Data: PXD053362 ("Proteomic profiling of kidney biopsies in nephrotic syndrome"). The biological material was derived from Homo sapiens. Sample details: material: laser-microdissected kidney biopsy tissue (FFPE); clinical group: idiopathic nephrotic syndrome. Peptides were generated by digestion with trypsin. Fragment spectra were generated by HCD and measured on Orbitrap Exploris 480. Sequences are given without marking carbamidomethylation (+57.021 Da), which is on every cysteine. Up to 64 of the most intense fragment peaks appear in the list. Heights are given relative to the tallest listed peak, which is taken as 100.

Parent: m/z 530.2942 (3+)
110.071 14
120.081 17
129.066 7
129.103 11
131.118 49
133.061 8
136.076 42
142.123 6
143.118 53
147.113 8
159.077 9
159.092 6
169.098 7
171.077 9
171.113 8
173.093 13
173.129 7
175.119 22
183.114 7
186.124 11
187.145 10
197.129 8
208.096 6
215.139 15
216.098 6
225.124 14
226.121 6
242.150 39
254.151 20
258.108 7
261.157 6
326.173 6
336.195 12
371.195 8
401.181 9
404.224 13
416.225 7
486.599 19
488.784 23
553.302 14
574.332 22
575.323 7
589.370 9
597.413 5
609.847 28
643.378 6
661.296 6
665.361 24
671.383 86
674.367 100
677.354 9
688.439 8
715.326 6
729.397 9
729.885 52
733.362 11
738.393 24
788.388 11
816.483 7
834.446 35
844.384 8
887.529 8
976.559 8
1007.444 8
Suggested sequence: LQELEK[Methyl]YPGIQTR, 0.90
Modified residues: methylation on K6
Molecular formula: C71H117N19O22
Calculated mass: 1587.8621 Da
Matched intensity: 61%
Bonds covered: 10 of 12
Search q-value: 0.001
Protein: Dehydrogenase/reductase SDR family member 6 (BDH2, Q9BUT1)
Position in protein: 43-55
Taxon: Homo sapiens
Measured neutral mass: 1587.861 Da
Residues whose order the peaks leave open: G9-I10, Q11-T12
Peaks accounted for:
- y1, 175.119
- y3, 404.224
- y5, 574.332
- y6, 671.383
- y6^2, 336.195
- y7, 834.446
- y8, 976.559
- y8^2, 488.784
- y9^2, 553.302
- y10^2, 609.847
- y11^2, 674.367
- y12^2, 738.393
- b2, 242.150
- b3, 371.195
- y11-18^2, 665.361
- y12-18^2, 729.397
- y12-17^2, 729.885
- b2-17, 225.124
- internal-GI-28, 143.118
- internal-GI, 171.113
- internal-QE, 258.108
- Imm-Y, 136.076